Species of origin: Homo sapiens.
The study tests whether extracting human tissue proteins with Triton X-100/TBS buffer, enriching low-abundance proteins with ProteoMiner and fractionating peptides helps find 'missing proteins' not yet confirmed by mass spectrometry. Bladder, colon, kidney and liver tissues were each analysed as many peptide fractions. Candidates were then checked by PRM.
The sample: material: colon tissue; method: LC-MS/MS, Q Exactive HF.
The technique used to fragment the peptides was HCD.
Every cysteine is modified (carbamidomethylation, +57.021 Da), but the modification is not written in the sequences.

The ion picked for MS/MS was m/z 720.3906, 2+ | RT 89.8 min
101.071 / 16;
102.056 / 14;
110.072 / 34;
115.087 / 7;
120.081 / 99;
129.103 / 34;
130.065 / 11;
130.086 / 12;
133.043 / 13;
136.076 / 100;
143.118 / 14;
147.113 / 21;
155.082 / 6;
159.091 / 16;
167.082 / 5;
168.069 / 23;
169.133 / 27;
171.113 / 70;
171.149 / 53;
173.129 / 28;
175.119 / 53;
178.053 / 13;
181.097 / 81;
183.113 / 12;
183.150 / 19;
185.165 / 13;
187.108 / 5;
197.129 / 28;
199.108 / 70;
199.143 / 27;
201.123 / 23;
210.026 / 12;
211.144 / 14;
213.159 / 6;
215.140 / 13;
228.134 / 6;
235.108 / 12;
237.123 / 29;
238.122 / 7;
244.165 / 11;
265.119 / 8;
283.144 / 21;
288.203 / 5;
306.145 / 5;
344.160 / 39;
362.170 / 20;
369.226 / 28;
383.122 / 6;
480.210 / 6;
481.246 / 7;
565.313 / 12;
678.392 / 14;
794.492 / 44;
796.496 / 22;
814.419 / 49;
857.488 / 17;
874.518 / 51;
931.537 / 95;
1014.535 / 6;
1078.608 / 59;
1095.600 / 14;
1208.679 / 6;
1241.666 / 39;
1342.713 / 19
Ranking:
  PTYFGPVLNYLR: 99%
From protein: BTB/POZ domain-containing protein KCTD5 (KCTD5, Q9NXV2)
Protein positions: 96-107
Taxon: Homo sapiens
Stretches of unproven order: P6-V7, N9-Y10
Peak identities:
101.071 / 16 ?;
102.056 / 14 ?;
110.072 / 34 ?;
115.087 / 7 ?;
120.081 / 99 Imm-F;
129.103 / 34 ?;
130.065 / 11 ?;
130.086 / 12 ?;
133.043 / 13 ?;
136.076 / 100 Imm-Y;
143.118 / 14 ?;
147.113 / 21 ?;
155.082 / 6 int(GP);
159.091 / 16 ?;
167.082 / 5 ?;
168.069 / 23 ?;
169.133 / 27 int(PV-28);
171.113 / 70 a2;
171.149 / 53 ?;
173.129 / 28 ?;
175.119 / 53 y1;
178.053 / 13 ?;
181.097 / 81 b2-18;
183.113 / 12 ?;
183.150 / 19 ?;
185.165 / 13 int(VL-28);
187.108 / 5 ?;
197.129 / 28 int(PV);
199.108 / 70 b2;
199.143 / 27 ?;
201.123 / 23 ?;
210.026 / 12 ?;
211.144 / 14 ?;
213.159 / 6 int(VL);
215.140 / 13 ?;
228.134 / 6 int(LN);
235.108 / 12 ?;
237.123 / 29 int(TY-28);
238.122 / 7 ?;
244.165 / 11 ?;
265.119 / 8 int(TY);
283.144 / 21 ?;
288.203 / 5 y2;
306.145 / 5 ?;
344.160 / 39 b3-18;
362.170 / 20 b3;
369.226 / 28 ?;
383.122 / 6 ?;
480.210 / 6 ?;
481.246 / 7 ?;
565.313 / 12 y4;
678.392 / 14 y5;
794.492 / 44 ?;
796.496 / 22 ?;
814.419 / 49 ?;
857.488 / 17 y7-17;
874.518 / 51 y7;
931.537 / 95 y8;
1014.535 / 6 ?;
1078.608 / 59 y9;
1095.600 / 14 ?;
1208.679 / 6 ?;
1241.666 / 39 y10;
1342.713 / 19 y11